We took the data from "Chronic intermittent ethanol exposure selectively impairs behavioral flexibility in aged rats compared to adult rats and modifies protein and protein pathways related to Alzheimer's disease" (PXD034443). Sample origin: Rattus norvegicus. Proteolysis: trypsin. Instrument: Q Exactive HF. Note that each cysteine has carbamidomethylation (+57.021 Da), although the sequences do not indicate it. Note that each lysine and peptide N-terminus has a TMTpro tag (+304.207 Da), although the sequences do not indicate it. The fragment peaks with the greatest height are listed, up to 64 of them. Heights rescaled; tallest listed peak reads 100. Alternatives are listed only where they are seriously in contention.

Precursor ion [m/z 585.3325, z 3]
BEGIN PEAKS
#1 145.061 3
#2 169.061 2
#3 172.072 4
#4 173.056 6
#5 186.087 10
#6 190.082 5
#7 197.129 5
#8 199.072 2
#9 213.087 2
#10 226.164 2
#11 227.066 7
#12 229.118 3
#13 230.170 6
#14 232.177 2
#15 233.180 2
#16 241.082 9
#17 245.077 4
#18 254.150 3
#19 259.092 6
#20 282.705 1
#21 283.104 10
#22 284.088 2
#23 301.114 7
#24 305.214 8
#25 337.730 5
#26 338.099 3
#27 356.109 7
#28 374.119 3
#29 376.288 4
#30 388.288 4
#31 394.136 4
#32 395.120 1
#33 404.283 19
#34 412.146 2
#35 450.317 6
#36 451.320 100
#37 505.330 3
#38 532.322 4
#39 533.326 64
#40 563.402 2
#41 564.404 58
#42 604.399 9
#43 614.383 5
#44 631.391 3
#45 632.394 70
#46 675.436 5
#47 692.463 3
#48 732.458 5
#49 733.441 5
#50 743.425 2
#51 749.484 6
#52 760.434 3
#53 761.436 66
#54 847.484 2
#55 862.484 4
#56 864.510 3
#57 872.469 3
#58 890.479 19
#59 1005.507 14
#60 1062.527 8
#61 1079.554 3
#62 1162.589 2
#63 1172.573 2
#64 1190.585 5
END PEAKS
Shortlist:
* VEVEEDGQLK, probability 99%
Elemental formula: C64[13C]14H130N14[15N]4O26; Calculated monoisotopic mass: 1752.9755 Da; Mass error: +0.1 ppm; Explained intensity: 87%
What each peak is:
mz,ion
145.061,int. DG-CO
173.056,int. DG
186.087,int. GQ
226.164,y1++
227.066,int. ED-H2O
229.118,int. EV
241.082,int. EE-H2O
245.077,int. ED
259.092,int. EE
282.705,y2++
301.114,int. DGQ
305.214,whole tag
356.109,int. EED-H2O
374.119,int. EED
376.288,a1+
404.283,b1+
451.320,y1+
505.330,a2+
533.326,b2+
564.404,y2+
604.399,a3+
614.383,b3-H2O+
632.394,b3+
675.436,y3-NH3+
692.463,y3+
732.458,y4-NH3+
733.441,a4+
743.425,b4-H2O+
749.484,y4+
761.436,b4+
847.484,y5-NH3+
862.484,a5+
864.510,y5+
872.469,b5-H2O+
890.479,b5+
1005.507,b6+
1062.527,b7+
1162.589,a8+
1172.573,b8-H2O+
1190.585,b8+